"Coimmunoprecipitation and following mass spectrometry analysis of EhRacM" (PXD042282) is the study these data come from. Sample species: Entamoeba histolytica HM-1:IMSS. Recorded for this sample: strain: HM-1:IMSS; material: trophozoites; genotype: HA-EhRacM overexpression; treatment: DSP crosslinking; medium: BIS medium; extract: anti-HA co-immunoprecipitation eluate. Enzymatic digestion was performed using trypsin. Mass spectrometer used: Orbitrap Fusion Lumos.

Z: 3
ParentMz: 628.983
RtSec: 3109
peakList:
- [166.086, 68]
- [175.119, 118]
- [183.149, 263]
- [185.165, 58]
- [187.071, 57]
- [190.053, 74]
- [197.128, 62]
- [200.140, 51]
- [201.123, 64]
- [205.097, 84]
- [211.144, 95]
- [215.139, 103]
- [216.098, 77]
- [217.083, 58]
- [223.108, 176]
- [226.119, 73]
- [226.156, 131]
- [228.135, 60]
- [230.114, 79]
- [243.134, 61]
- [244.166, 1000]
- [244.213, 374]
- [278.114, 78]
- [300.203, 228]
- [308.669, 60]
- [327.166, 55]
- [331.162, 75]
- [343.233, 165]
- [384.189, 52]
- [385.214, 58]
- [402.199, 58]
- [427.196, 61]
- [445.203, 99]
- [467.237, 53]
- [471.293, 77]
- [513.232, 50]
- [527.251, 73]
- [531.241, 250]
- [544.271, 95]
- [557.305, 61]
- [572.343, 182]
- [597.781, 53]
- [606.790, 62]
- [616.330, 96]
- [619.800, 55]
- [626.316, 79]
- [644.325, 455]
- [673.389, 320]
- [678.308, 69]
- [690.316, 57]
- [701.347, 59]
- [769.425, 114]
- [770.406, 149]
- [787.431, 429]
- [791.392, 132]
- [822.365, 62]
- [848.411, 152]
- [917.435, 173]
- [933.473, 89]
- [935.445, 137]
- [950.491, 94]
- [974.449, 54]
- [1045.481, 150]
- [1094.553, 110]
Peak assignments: 244.166 is y(2) | 644.325 is b(6) | 787.431 is y(7) | 673.389 is y(6) | 531.241 is b(5) | 572.343 is y(5) | 917.435 is b(9)-H2O | 343.233 is y(3) | 848.411 is b(8) | 770.406 is y(7)-NH3 | 935.445 is b(9) | 791.392 is b(7) | 226.156 is y(2)-H2O | 769.425 is y(7)-H2O | 1094.553 is y(10) | 215.139 is EI-CO internal | 445.203 is NTTQ internal | 616.330 is a(6) | 950.491 is y(8) | 933.473 is y(8)-NH3 | 205.097 is FG internal | 626.316 is b(6)-H2O | 230.114 is TQ internal | 278.114 is YN internal | 471.293 is y(4) | 216.098 is NT internal | 331.162 is TTQ internal | 197.128 is VP internal | 606.790 is b(11)++ | 243.134 is EI internal | 228.135 is QV internal | 217.083 is b(2) | 402.199 is b(4) | 385.214 is y(7)-H2O++ | 187.071 is GE internal | 327.166 is b(3)-H2O | 467.237 is y(8)-NH3++ | 597.781 is b(11)-H2O++ | 384.189 is b(4)-H2O | 200.140 is QV-CO internal | 513.232 is b(5)-H2O
Candidate: TDKGEIFGSYNTTQVPK
P(correct): 99%
Mods: none
Monoisotopic mass: 1883.9265 Da
Share of listed intensity explained: 70%
Source protein: TLDc domain-containing protein (EHI_130740, C4LXF2)
Neutral mass: 1883.927 Da
Stretches of unproven order: T1-D2, K3-G4, P16-K17